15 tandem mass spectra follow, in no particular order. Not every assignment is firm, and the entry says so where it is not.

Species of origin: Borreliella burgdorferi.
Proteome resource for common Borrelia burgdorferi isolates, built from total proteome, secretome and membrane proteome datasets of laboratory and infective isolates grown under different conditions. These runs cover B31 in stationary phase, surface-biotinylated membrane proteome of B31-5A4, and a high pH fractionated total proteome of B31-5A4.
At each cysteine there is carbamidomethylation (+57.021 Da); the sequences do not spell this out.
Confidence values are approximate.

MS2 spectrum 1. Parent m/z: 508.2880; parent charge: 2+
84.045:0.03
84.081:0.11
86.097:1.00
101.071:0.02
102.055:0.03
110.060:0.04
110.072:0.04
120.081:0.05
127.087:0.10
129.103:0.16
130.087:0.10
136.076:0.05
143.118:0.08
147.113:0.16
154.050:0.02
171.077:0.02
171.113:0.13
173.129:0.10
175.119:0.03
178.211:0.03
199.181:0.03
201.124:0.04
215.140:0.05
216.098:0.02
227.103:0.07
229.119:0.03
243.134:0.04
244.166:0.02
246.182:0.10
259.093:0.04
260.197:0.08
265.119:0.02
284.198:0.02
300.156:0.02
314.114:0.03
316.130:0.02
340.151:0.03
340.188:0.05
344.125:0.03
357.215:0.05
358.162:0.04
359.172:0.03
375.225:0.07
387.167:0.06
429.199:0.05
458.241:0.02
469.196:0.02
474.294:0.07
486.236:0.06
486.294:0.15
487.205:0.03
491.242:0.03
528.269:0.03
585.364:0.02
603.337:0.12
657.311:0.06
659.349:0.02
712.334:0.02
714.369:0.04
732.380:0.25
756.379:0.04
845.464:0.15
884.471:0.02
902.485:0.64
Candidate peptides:
1. [Acetyl]-KIDEIDLK (98%)
What each peak is: 84.045 -> E-H2O immonium, 84.081 -> K-NH3 immonium, 86.097 -> L/I immonium, 102.055 -> E immonium, 129.103 -> y1-H2O, 130.087 -> y1-NH3, 143.118 -> a1, 147.113 -> y1, 171.113 -> b1, 201.124 -> int(ID-CO), 215.140 -> int(EI-CO), 229.119 -> int(ID), 243.134 -> int(EI), 260.197 -> y2, 284.198 -> b2, 340.151 -> int(IDE-H2O), 357.215 -> y3-H2O, 358.162 -> int(IDE), 375.225 -> y3, 528.269 -> b4, 714.369 -> y6-H2O, 732.380 -> y6, 756.379 -> b6, 845.464 -> y7

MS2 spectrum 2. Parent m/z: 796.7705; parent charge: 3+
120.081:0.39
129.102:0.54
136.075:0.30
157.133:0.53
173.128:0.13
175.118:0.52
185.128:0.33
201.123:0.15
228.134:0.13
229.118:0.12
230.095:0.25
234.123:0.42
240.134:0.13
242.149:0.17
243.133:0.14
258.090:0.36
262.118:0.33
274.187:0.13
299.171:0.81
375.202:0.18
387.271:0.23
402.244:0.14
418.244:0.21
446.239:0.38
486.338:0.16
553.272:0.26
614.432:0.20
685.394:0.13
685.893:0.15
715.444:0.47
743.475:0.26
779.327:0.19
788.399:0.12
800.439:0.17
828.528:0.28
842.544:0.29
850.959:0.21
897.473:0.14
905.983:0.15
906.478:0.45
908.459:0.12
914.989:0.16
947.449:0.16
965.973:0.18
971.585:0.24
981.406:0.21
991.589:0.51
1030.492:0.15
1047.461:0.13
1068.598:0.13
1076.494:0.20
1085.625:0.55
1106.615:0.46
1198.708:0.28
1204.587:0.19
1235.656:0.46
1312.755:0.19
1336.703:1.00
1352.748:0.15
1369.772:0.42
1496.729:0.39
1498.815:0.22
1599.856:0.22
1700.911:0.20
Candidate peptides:
1. AINFIQTTEGNLNEVEKVLVR isolated at M+1 (90%)
What each peak is: 120.081 -> F immonium, 157.133 -> a2, 175.118 -> y1, 185.128 -> b2, 201.123 -> int(EV-CO), 228.134 -> int(IN), 229.118 -> int(EV), 234.123 -> int(NF-CO), 242.149 -> int(IQ), 262.118 -> int(NF), 274.187 -> y2, 299.171 -> b3, 375.202 -> int(INF), 387.271 -> y3, 418.244 -> a4, 446.239 -> b4, 486.338 -> y4, 614.432 -> y5, 685.394 -> y12^2, 685.893 -> y12^2+i, 743.475 -> y6, 800.439 -> y14^2, 842.544 -> y7, 850.959 -> y15^2, 905.983 -> y16-H2O^2, 906.478 -> y16-NH3^2, 914.989 -> y16^2, 971.585 -> y8, 1068.598 -> y9-NH3, 1085.625 -> y9, 1198.708 -> y10, 1312.755 -> y11, 1352.748 -> y12-NH3, 1369.772 -> y12, 1498.815 -> y13, 1599.856 -> y14, 1700.911 -> y15

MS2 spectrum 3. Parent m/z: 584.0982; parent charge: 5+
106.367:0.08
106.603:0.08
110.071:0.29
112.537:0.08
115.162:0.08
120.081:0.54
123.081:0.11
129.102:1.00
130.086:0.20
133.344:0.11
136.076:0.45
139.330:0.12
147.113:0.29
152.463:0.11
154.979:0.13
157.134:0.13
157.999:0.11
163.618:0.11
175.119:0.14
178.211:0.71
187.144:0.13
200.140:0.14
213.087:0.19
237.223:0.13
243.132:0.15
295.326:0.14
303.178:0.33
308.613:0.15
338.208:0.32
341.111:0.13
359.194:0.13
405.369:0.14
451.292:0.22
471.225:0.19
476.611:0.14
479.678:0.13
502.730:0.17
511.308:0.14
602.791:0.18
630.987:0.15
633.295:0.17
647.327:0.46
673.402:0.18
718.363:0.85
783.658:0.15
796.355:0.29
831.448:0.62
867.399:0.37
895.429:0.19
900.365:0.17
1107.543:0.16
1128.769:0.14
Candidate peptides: not identified

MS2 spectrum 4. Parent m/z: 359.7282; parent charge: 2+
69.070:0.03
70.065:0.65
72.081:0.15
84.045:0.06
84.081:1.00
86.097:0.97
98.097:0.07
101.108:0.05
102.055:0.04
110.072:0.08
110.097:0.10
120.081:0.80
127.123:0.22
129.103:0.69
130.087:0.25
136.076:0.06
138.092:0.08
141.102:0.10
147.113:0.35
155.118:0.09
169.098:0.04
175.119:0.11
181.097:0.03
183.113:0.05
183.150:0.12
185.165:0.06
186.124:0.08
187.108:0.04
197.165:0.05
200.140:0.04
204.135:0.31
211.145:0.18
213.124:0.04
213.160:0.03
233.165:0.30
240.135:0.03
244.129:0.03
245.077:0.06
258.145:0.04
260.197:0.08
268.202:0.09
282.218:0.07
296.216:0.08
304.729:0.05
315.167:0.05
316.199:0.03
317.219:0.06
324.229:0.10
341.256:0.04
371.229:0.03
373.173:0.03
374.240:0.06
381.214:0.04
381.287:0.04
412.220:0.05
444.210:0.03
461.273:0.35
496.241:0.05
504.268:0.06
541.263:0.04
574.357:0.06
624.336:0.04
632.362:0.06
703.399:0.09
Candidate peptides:
1. [Acetyl]-VISGIGK isolated at M+3 (99%)
What each peak is: 72.081 -> V immonium, 84.081 -> K-NH3 immonium, 86.097 -> L/I immonium, 101.108 -> K immonium, 129.103 -> y1-H2O, 130.087 -> y1-NH3, 147.113 -> y1, 186.124 -> y2-H2O, 187.108 -> y2-NH3, 204.135 -> y2, 240.135 -> int(ISG-H2O), 258.145 -> int(ISG), 315.167 -> int(SGIG), 317.219 -> y3, 371.229 -> int(ISGI), 374.240 -> y4, 381.214 -> b4-H2O, 461.273 -> y5, 574.357 -> y6

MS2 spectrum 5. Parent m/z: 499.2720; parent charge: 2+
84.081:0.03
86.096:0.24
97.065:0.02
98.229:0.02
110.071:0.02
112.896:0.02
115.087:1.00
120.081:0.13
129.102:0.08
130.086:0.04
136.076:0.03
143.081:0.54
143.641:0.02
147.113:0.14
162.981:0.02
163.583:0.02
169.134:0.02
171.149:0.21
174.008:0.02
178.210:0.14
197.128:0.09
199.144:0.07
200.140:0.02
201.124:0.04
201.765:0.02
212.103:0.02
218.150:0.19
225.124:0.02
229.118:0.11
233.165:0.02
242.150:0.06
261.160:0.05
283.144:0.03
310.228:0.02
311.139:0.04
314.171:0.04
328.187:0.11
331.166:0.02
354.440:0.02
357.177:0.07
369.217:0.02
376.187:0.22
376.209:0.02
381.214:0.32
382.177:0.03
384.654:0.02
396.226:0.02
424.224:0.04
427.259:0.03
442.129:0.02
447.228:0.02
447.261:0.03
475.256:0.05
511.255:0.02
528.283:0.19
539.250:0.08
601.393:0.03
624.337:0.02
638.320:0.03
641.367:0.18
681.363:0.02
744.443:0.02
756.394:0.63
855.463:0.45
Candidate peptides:
1. [Acetyl]-VVDLFYAK isolated at M+1 (90%)
What each peak is: 84.081 -> K-NH3 immonium, 86.096 -> L/I immonium, 120.081 -> F immonium, 129.102 -> y1-H2O, 130.086 -> y1-NH3, 136.076 -> Y immonium, 147.113 -> y1, 200.140 -> y2-H2O, 201.124 -> y2-NH3, 218.150 -> y2, 229.118 -> int(DL), 233.165 -> int(LF-CO), 261.160 -> int(LF), 283.144 -> int(FY-CO), 311.139 -> int(FY), 328.187 -> a3, 376.187 -> int(DLF), 381.214 -> y3, 382.177 -> int(FYA), 424.224 -> int(LFY), 475.256 -> int(VDLF), 511.255 -> y4-NH3, 528.283 -> y4, 539.250 -> int(DLFY), 624.337 -> y5-NH3, 641.367 -> y5, 756.394 -> y6, 855.463 -> y7

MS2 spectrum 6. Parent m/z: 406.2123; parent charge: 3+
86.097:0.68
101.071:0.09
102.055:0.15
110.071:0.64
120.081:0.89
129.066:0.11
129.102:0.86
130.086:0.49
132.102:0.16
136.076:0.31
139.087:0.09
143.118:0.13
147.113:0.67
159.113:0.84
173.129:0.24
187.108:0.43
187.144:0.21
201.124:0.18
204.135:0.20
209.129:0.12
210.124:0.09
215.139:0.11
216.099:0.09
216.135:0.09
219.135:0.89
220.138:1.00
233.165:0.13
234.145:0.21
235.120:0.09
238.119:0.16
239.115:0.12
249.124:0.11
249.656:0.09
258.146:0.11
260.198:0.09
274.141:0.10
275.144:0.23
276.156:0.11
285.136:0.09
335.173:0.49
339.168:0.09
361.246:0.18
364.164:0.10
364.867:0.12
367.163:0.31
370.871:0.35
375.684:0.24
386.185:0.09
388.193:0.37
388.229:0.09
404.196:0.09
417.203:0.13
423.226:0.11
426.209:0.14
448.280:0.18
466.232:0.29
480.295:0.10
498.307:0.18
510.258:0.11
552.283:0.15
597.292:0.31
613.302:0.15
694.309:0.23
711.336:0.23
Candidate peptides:
1. KEFFDW[Oxidation]LSK isolated at M+1 (90%)
What each peak is: 86.097 -> L/I immonium, 102.055 -> E immonium, 120.081 -> F immonium, 129.102 -> y1-H2O, 130.086 -> y1-NH3, 147.113 -> y1, 216.135 -> y2-H2O, 234.145 -> y2, 258.146 -> b2, 388.193 -> b3-NH3, 552.283 -> b4

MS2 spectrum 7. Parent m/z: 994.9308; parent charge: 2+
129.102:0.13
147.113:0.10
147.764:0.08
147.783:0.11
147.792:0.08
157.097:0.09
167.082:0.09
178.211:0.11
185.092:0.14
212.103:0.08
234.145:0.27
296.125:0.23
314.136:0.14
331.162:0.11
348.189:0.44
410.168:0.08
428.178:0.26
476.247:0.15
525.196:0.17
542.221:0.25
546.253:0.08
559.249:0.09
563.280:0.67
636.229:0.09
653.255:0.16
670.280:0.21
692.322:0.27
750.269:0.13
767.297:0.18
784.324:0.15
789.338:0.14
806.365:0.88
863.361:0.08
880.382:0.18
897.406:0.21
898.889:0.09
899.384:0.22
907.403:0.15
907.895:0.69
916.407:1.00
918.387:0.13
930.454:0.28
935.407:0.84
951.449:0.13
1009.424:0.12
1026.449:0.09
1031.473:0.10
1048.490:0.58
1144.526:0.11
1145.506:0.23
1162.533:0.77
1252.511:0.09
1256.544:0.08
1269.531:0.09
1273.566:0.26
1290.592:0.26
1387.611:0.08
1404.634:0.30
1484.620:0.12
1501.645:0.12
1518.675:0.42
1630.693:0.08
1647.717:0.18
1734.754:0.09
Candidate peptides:
1. [Acetyl]-NPSENNQNLENESQNSK isolated at M+1 (85%)
2. [Acetyl]-N[Deamidated]PSENNQNLENESQNSK (5%)
What each peak is, taking the likeliest candidate: 129.102 -> y1-H2O, 147.113 -> y1, 157.097 -> int(PS-CO), 167.082 -> int(PS-H2O), 185.092 -> int(PS), 234.145 -> y2, 296.125 -> int(PSE-H2O), 314.136 -> int(PSE), 331.162 -> y3-NH3, 348.189 -> y3, 428.178 -> int(PSEN), 476.247 -> y4, 542.221 -> int(PSENN), 546.253 -> y5-NH3, 563.280 -> y5, 670.280 -> int(PSENNQ), 692.322 -> y6, 789.338 -> y7-NH3, 806.365 -> y7, 907.403 -> y16-H2O^2, 907.895 -> y16-NH3^2, 916.407 -> y16^2, 918.387 -> y8-NH3, 935.407 -> y8, 1031.473 -> y9-NH3, 1048.490 -> y9, 1144.526 -> y10-H2O, 1145.506 -> y10-NH3, 1162.533 -> y10, 1273.566 -> y11-NH3, 1290.592 -> y11, 1387.611 -> y12-NH3, 1404.634 -> y12, 1501.645 -> y13-NH3, 1518.675 -> y13, 1630.693 -> y14-NH3, 1647.717 -> y14, 1734.754 -> y15

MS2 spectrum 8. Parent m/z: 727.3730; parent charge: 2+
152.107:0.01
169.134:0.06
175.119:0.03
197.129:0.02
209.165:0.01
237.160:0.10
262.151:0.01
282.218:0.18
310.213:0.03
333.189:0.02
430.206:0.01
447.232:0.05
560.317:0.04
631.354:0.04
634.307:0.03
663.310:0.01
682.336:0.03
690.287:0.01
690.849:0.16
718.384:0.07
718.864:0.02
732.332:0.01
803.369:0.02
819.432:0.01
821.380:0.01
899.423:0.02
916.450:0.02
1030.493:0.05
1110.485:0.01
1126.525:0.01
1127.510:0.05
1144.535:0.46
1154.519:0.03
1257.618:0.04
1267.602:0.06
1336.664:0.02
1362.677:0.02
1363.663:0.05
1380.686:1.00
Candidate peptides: unassigned

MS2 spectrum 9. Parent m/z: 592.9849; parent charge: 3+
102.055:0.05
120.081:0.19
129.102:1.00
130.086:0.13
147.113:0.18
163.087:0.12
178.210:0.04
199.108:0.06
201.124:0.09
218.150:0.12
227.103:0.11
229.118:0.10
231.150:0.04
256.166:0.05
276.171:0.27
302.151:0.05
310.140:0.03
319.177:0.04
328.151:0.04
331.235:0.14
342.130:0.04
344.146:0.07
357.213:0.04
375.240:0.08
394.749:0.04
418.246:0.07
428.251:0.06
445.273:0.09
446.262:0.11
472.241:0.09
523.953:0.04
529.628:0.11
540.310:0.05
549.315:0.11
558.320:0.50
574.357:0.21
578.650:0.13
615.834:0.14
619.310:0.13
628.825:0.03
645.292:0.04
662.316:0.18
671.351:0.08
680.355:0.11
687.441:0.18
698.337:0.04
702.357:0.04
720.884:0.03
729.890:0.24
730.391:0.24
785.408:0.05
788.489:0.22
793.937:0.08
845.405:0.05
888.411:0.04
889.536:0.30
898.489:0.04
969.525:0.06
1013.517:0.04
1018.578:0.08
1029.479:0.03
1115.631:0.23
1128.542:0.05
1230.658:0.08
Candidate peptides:
1. [Acetyl]-FKVEDPETTIKDIAK isolated at M+1 (99%)
What each peak is: 102.055 -> E immonium, 120.081 -> F immonium, 129.102 -> y1-H2O, 130.086 -> y1-NH3, 147.113 -> y1, 199.108 -> int(PE-CO), 201.124 -> y2-NH3, 218.150 -> y2, 227.103 -> int(PE), 229.118 -> int(VE), 310.140 -> int(PET-H2O), 328.151 -> int(PET), 331.235 -> y3, 342.130 -> int(EDP), 344.146 -> int(VED), 357.213 -> int(KVE), 394.749 -> y7^2, 428.251 -> y4-H2O, 445.273 -> y8^2, 446.262 -> y4, 472.241 -> int(KVED), 529.628 -> y14^3, 549.315 -> y10-H2O^2, 558.320 -> y10^2, 574.357 -> y5, 615.834 -> y11^2, 671.351 -> y12-H2O^2, 680.355 -> y12^2, 687.441 -> y6, 720.884 -> y13-H2O^2, 729.890 -> y13^2, 730.391 -> y13^2+i, 788.489 -> y7, 793.937 -> y14^2, 889.536 -> y8, 1018.578 -> y9, 1115.631 -> y10, 1230.658 -> y11

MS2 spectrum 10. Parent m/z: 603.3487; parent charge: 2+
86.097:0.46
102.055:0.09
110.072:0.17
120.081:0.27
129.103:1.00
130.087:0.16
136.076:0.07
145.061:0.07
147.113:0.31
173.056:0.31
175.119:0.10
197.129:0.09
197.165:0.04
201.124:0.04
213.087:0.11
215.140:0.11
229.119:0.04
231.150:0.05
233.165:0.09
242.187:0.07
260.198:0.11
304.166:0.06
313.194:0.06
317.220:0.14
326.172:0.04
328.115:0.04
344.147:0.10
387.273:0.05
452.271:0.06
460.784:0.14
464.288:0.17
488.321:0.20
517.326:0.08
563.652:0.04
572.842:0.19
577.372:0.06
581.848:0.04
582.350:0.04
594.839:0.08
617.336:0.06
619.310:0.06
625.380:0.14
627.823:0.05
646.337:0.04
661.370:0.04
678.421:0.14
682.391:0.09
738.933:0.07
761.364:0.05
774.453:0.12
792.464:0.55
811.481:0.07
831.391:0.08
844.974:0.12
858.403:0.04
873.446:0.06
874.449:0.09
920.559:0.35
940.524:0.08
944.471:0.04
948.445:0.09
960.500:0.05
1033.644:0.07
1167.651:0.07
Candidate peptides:
1. [Acetyl]-EIKNTLFGIK isolated at M+1 (90%)
What each peak is: 86.097 -> L/I immonium, 102.055 -> E immonium, 120.081 -> F immonium, 129.103 -> y1-H2O, 130.087 -> y1-NH3, 147.113 -> y1, 197.129 -> int(TL-H2O), 215.140 -> int(TL), 242.187 -> y2-H2O, 260.198 -> y2, 317.220 -> y3, 452.271 -> y8-NH3^2, 460.784 -> y8^2, 464.288 -> y4, 517.326 -> y9^2, 577.372 -> y5, 678.421 -> y6, 774.453 -> y7-H2O, 792.464 -> y7, 920.559 -> y8, 1033.644 -> y9

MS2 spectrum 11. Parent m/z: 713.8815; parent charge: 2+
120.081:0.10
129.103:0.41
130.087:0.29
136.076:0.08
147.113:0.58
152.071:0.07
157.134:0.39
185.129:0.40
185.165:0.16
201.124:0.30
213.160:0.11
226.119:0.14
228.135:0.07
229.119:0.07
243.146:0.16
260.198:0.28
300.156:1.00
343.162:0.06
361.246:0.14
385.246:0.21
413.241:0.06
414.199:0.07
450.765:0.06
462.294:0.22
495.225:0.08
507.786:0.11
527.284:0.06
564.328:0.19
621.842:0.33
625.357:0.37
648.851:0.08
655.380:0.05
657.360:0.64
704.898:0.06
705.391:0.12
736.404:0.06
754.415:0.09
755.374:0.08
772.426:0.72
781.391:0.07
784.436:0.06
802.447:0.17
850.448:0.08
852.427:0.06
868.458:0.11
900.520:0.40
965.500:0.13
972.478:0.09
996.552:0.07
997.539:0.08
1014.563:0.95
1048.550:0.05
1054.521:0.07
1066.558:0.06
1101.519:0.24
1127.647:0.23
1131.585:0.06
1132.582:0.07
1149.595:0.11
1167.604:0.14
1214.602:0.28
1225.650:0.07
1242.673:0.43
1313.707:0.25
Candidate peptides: no reliable match

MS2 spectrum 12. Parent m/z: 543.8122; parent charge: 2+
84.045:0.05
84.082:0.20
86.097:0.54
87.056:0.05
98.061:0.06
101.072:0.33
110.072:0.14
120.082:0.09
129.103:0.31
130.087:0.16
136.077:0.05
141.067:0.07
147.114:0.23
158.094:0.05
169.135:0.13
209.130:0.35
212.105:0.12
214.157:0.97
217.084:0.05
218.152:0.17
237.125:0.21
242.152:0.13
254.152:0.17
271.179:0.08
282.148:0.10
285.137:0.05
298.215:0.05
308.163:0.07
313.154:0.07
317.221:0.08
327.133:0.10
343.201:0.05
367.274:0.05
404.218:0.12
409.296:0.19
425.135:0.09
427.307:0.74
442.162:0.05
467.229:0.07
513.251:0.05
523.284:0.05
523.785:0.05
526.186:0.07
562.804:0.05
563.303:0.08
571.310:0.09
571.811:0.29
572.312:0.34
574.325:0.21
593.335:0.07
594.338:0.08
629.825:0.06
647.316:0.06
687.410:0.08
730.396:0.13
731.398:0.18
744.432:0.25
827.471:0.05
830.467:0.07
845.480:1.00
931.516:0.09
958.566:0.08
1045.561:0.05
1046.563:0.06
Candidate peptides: unassigned

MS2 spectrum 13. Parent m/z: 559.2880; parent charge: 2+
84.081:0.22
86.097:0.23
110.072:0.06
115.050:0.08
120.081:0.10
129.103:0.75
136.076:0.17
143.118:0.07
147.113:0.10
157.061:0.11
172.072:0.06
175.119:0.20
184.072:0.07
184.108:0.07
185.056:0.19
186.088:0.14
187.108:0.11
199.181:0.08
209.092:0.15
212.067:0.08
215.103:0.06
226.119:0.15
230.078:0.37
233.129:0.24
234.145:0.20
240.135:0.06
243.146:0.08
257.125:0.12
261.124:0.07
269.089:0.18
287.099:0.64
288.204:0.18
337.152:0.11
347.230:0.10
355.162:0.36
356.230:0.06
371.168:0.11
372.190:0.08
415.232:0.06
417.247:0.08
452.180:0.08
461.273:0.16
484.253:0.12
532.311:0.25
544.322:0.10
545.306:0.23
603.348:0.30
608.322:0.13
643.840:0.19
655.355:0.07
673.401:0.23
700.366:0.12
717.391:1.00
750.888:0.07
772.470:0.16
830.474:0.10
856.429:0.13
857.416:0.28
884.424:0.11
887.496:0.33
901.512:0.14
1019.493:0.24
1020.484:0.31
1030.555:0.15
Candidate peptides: no peptide assigned

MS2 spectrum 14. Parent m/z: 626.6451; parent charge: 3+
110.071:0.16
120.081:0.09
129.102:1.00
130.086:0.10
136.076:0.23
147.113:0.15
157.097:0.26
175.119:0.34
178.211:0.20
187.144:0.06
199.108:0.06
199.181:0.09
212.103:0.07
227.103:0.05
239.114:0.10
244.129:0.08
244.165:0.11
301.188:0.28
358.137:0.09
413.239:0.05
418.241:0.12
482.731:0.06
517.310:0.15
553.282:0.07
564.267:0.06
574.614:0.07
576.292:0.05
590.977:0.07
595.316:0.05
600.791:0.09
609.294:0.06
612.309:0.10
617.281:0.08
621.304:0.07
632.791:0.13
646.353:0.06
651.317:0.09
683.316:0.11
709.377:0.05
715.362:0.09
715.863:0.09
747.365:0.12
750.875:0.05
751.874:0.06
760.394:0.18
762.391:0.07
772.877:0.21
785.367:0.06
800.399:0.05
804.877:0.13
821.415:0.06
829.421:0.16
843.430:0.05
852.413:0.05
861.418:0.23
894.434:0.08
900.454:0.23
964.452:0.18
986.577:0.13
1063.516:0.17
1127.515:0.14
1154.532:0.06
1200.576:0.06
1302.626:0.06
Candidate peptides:
1. [Acetyl]-ILDKTHYGM[Oxidation]NEVKDR isolated at M+1 (99%)
What each peak is: 110.071 -> H immonium, 136.076 -> Y immonium, 175.119 -> y1, 418.241 -> y3, 482.731 -> y8^2, 517.310 -> y4, 564.267 -> y9^2, 574.614 -> y14^3, 600.791 -> y10-CH4SO^2, 632.791 -> y10^2, 646.353 -> y5, 651.317 -> y11-CH4SO^2, 683.316 -> y11^2, 715.362 -> y12-CH4SO^2, 715.863 -> y12-CH4SO^2+i, 747.365 -> y12^2, 760.394 -> y6, 772.877 -> y13-CH4SO^2, 804.877 -> y13^2, 829.421 -> y14-CH4SO^2, 843.430 -> y7-CH4SO, 852.413 -> y14-H2O^2, 861.418 -> y14^2, 900.454 -> y8-CH4SO, 964.452 -> y8, 1063.516 -> y9-CH4SO, 1127.515 -> y9, 1200.576 -> y10-CH4SO

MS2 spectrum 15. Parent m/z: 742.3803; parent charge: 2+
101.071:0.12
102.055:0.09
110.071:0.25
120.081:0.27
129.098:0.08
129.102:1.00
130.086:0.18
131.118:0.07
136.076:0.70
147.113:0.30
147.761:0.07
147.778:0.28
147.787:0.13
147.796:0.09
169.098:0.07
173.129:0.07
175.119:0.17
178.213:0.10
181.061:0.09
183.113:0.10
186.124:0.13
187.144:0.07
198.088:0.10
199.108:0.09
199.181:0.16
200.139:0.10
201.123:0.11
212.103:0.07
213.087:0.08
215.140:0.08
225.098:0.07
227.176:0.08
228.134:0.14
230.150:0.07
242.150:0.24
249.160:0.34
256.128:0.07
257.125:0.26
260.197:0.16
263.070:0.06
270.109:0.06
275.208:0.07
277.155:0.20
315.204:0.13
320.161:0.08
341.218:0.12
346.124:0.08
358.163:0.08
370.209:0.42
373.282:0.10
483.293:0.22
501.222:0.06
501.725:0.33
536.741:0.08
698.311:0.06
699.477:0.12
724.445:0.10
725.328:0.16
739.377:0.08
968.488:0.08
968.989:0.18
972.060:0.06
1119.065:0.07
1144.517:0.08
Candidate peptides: no peptide assigned